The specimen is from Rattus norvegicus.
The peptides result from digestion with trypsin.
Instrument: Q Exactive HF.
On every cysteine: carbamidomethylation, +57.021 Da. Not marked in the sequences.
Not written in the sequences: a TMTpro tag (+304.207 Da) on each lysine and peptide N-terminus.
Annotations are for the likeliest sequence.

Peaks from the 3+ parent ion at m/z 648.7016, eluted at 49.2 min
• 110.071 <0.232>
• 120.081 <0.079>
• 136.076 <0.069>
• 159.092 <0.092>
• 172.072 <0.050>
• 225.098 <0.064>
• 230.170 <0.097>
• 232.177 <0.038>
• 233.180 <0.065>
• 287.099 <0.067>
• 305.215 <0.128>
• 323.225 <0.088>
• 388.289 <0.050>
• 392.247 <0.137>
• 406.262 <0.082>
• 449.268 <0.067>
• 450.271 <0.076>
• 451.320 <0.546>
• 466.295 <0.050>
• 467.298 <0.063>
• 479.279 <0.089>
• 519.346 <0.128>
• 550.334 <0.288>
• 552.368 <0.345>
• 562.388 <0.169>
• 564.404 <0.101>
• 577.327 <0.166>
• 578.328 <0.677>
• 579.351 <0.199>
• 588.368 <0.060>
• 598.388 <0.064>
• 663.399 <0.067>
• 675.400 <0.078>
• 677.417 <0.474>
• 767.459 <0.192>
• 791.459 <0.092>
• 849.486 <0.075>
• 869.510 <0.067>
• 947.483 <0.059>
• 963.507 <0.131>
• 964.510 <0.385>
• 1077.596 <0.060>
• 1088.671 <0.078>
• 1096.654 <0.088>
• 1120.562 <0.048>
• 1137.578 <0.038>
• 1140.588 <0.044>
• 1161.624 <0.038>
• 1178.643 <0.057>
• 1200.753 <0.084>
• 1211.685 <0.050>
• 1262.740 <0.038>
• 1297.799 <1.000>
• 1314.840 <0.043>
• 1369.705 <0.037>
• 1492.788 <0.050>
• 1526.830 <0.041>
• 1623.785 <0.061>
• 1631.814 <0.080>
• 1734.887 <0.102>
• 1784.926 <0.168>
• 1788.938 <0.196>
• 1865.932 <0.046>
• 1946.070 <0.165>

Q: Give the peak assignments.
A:
* 451.320 = y(1) +K
* 552.368 = y(2) +T
* 767.459 = y(4) +SQ
* 577.327 = y(8)^2
* 392.247 = b(1) +S
* 479.279 = b(2) +S
* 677.417 = b(4) +VV
* 791.459 = b(5) +N
* 963.507 = b(7) +GD
* 663.399 = y(3)-NH3
* 287.099 = internal NGD
* 305.215 = cleaved tag

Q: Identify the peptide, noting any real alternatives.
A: SSVVNGDLTSQTK [99%]